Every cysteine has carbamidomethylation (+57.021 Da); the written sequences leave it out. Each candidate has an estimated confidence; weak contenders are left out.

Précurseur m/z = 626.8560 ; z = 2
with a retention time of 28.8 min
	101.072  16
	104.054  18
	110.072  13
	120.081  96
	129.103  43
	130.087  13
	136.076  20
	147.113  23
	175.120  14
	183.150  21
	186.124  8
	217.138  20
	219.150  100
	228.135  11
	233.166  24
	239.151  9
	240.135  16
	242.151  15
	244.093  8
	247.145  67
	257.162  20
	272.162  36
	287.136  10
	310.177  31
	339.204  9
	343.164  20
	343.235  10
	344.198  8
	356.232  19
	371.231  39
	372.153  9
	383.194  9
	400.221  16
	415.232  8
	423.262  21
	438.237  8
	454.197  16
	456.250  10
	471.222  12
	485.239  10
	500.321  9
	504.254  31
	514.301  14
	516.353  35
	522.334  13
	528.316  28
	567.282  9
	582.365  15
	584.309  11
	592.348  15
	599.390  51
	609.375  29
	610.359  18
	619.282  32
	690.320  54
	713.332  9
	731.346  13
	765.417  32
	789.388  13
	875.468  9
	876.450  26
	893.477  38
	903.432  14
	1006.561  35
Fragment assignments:
| m/z | ion |
|---|---|
| 147.113 | y1 |
| 310.177 | y2 |
| 423.262 | y3 |
| 522.334 | y4 |
| 765.417 | y6 |
| 893.477 | y7 |
| 1006.561 | y8 |
| 247.145 | b2 |
| 129.103 | y1-H2O |
| 130.087 | y1-NH3 |
| 875.468 | y7-H2O |
| 876.450 | y7-NH3 |
| 438.237 | y7-H2O²⁺ |
| 219.150 | a2 |
| 343.164 | int(NEV) |
| 372.153 | int(QNE) |
| 456.250 | int(NEVI) |
| 471.222 | int(QNEV) |
| 485.239 | int(IQNE) |
| 101.072 | immonium Q |
| 120.081 | immonium F |
| 136.076 | immonium Y |
Proposed sequence: VFIQNEVIYK (0.90)
Modifications: none
Molecular formula: C60H93N13O16
Matched intensity: 46%
Cleavages seen: 7 of 9
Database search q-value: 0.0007
Order not fixed by the main ion series: V1-F2, N5-E6

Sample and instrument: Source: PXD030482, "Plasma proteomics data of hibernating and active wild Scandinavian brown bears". The biological source of the sample is Ursus arctos arctos. The proteins had been digested by trypsin. Acquisition details: instrument Q Exactive HF, fragmentation HCD.